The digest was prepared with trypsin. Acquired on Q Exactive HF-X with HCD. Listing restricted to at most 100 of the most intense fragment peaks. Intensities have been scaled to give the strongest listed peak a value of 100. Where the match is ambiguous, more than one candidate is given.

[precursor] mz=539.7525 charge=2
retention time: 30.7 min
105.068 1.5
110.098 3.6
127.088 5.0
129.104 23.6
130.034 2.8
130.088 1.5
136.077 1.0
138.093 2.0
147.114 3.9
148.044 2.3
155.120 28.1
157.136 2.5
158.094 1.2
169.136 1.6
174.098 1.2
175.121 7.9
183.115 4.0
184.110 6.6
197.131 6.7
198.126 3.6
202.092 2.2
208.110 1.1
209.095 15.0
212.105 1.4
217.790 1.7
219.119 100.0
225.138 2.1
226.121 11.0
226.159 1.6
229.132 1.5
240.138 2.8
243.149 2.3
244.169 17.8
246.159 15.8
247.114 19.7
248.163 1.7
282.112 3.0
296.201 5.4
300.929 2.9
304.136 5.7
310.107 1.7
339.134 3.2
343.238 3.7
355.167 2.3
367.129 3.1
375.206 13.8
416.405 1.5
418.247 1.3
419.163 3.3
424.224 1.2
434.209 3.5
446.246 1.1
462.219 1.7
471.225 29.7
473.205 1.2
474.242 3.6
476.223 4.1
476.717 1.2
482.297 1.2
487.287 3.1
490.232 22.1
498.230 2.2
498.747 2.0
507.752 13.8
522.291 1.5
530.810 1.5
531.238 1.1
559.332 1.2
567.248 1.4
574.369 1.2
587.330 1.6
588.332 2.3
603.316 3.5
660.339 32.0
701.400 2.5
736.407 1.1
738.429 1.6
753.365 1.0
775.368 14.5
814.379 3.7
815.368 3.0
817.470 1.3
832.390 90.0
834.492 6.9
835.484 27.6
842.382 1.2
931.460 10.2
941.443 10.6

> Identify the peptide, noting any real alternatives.
M(ox)VGDGIDEAR
Confidence: high, 99%

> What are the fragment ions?
ion	m/z
a2	219.119
y8	832.390
y6	660.339
y4	490.232
b2	247.114
y2	246.159
y7	775.368
y3	375.206
precursor-CH4SO^2+	507.752
y9	931.460
y1	175.121
b3	304.136
b2-CH4SO	183.115
y8-H2O	814.379
y5	603.316
b4	419.163
y8-NH3	815.368
b3-CH4SO	240.138
b4-CH4SO	355.167
y2-NH3	229.132
y1-NH3	158.094
y4-NH3	473.205
precursor-NH3^2+	531.238